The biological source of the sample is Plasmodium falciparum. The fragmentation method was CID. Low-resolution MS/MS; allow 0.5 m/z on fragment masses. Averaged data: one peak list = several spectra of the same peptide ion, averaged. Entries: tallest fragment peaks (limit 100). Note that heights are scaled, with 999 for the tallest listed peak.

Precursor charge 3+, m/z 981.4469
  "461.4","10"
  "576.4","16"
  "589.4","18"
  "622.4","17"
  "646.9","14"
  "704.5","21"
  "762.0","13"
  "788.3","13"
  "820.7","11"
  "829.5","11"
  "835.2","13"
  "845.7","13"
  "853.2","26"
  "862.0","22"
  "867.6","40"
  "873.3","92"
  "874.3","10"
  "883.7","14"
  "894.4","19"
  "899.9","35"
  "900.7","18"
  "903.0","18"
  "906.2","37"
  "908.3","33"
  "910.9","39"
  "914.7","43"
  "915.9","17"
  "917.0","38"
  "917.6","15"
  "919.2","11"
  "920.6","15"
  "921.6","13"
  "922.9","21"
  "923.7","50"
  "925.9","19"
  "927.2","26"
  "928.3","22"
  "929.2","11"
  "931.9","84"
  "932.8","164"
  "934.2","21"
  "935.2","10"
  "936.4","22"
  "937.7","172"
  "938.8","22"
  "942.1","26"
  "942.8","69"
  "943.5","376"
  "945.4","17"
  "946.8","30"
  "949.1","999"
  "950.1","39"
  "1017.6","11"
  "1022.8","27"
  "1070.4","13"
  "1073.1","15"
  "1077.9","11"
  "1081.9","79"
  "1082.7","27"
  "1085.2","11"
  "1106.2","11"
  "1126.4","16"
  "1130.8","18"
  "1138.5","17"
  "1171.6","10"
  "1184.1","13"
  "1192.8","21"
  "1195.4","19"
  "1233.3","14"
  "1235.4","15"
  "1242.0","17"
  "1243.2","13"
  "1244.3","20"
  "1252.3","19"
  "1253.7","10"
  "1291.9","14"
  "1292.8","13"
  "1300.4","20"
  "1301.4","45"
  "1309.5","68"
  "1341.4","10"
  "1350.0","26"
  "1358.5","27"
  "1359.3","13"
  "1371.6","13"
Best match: NLNNNITDIKLS[+79.9663]DDDKETKDDANEK - more likely than not, 80%; or NLNNNIT[+79.9663]DIKLSDDDKETKDDANEK - less likely, 15%
Peak labels (top candidate):
  704.5 y_12++
  873.3 y_23-H3PO4+++
  917.0 y_16-H3PO4++
  932.8 b_24+++
  937.7 y_24-H2O+++
  943.5 y_24+++
  949.1 precursor-H3PO4+++
  1022.8 y_17++
  1192.8 b_21-H3PO4++
  1244.3 y_21++
  1301.4 y_22++